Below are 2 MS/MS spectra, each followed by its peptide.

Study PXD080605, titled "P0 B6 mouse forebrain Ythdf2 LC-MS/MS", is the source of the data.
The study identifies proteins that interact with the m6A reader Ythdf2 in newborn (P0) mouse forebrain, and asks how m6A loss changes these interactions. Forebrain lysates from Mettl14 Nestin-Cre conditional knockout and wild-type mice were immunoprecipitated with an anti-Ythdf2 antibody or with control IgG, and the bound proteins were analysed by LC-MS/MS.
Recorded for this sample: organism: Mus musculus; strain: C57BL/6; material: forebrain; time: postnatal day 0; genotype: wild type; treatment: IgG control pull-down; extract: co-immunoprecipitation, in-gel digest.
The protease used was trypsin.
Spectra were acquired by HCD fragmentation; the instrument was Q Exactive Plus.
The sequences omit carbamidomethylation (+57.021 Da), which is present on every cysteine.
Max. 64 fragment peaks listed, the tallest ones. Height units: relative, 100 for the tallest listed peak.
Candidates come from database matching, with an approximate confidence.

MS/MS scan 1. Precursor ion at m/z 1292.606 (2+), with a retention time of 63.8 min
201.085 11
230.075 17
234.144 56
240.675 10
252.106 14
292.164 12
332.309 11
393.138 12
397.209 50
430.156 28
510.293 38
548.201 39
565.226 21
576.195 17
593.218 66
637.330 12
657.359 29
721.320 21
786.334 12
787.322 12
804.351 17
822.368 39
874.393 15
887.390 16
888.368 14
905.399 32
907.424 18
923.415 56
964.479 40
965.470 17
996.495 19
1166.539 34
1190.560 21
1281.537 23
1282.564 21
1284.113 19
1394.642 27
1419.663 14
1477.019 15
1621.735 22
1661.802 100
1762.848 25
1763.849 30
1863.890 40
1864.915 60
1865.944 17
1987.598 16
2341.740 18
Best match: AEDNYKTTPAVLDSDGSYFLYSK
ID confidence: 99%
PTMs: none
Bond coverage: 13 of 22
Measured neutral mass: 2583.197 Da
Labelled peaks:
201.085 11 b2
230.075 17 internal DN
234.144 56 y2
240.675 10 unassigned
252.106 14 unassigned
292.164 12 internal YK
332.309 11 unassigned
393.138 12 internal DNY
397.209 50 y3
430.156 28 b4
510.293 38 y4
548.201 39 unassigned
565.226 21 a5
576.195 17 b5-NH3
593.218 66 b5
637.330 12 unassigned
657.359 29 y5
721.320 21 b6
786.334 12 unassigned
787.322 12 unassigned
804.351 17 b7-H2O
822.368 39 b7
874.393 15 b17-NH3²⁺
887.390 16 unassigned
888.368 14 unassigned
905.399 32 b8-H2O
907.424 18 unassigned
923.415 56 b8
964.479 40 y8
965.470 17 unassigned
996.495 19 y18²⁺
1166.539 34 y10
1190.560 21 b11
1281.537 23 unassigned
1282.564 21 unassigned
1284.113 19 prec-NH3²⁺
1394.642 27 y12
1419.663 14 unassigned
1477.019 15 unassigned
1621.735 22 unassigned
1661.802 100 y15
1762.848 25 y16
1763.849 30 y16 iso1
1863.890 40 y17
1864.915 60 unassigned
1865.944 17 unassigned
1987.598 16 unassigned
2341.740 18 unassigned

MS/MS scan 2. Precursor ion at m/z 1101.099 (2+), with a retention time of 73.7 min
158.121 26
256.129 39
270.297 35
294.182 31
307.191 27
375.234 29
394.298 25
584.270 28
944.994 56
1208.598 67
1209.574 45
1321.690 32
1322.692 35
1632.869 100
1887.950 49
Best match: LVTPGTPLTLTCTVSGIDLSR
ID confidence: 90%
PTMs: only the fixed ones
Bond coverage: 5 of 20
Measured neutral mass: 2200.183 Da
Labelled peaks:
158.121 26 unassigned
256.129 39 internal TPG
270.297 35 unassigned
294.182 31 unassigned
307.191 27 unassigned
375.234 29 y3
394.298 25 unassigned
584.270 28 unassigned
944.994 56 unassigned
1208.598 67 y11
1209.574 45 unassigned
1321.690 32 y12
1322.692 35 y12 iso1
1632.869 100 y15
1887.950 49 y18